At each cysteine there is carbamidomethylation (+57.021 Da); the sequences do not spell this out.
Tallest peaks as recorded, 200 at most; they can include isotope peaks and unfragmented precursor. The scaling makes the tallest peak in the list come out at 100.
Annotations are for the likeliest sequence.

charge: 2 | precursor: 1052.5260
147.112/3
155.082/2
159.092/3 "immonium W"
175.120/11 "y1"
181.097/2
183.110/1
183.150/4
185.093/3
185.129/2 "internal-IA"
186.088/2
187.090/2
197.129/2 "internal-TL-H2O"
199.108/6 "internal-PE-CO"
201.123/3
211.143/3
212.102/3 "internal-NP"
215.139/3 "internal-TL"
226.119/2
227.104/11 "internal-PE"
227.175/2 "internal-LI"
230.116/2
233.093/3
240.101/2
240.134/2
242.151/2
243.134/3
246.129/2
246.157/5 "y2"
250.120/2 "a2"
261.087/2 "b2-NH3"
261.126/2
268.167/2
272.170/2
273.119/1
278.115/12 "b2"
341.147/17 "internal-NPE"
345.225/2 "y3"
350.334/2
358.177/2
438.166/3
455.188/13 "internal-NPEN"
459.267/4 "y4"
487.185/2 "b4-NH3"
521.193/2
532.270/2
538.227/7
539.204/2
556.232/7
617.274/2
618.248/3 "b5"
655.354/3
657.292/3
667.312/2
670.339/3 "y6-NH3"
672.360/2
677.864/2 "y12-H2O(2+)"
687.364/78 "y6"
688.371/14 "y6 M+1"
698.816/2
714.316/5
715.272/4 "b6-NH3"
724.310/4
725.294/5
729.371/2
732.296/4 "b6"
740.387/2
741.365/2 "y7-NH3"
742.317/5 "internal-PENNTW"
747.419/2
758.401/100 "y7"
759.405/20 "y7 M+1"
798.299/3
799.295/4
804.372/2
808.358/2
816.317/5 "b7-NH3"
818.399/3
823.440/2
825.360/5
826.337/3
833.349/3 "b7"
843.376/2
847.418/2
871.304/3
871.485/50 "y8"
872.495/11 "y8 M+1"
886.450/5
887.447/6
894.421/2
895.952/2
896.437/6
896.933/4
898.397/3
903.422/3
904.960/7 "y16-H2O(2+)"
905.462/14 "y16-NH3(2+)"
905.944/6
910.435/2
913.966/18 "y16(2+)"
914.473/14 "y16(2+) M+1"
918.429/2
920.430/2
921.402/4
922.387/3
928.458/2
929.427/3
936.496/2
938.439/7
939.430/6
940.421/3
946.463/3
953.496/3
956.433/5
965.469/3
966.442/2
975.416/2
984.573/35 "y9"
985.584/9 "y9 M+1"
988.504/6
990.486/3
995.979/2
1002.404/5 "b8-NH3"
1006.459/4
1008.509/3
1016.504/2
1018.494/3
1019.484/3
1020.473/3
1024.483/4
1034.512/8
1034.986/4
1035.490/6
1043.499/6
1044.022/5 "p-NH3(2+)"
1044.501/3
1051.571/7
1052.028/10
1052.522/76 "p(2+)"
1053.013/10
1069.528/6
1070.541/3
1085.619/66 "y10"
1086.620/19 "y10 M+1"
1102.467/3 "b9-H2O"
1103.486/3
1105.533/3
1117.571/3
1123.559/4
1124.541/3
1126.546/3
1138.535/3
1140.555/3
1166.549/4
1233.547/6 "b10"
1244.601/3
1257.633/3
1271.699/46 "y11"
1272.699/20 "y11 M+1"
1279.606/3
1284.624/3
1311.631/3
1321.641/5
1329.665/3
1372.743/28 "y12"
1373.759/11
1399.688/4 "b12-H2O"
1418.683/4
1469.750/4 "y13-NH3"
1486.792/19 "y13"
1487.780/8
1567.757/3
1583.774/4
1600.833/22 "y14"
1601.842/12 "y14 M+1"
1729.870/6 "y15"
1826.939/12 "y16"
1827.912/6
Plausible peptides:
* YNPENNTWTLIAPMNVAR	99%
PTMs: none | Molecular formula: C93H142N26O28S | Monoisotopic mass: 2103.0208 Da | Precursor mass error: +7.9 ppm | Share of listed intensity explained: 67% | Bonds covered: 15 of 17 | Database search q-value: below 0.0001 | From protein: Influenza virus NS1A-binding protein (IVNS1ABP, Q9Y6Y0) | Residues: 532-549 | Taxon: Homo sapiens | Precursor neutral mass: 2103.037 Da | Order not fixed by the main ion series: Y1-N2, P13-M14

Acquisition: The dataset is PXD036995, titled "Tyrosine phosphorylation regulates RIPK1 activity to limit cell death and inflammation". The sample was obtained from Homo sapiens. Experimental condition: strain: HEK293T; material: cells; genotype: overexpression of Flag-tagged human RIPK1; treatment: anti-Flag pull-down of Flag-RIPK1; extract: anti-Flag immunoprecipitate, in-gel tryptic digest. Peptides were produced with trypsin as the protease. The mass spectrometer used was Orbitrap Fusion, with HCD as the fragmentation method.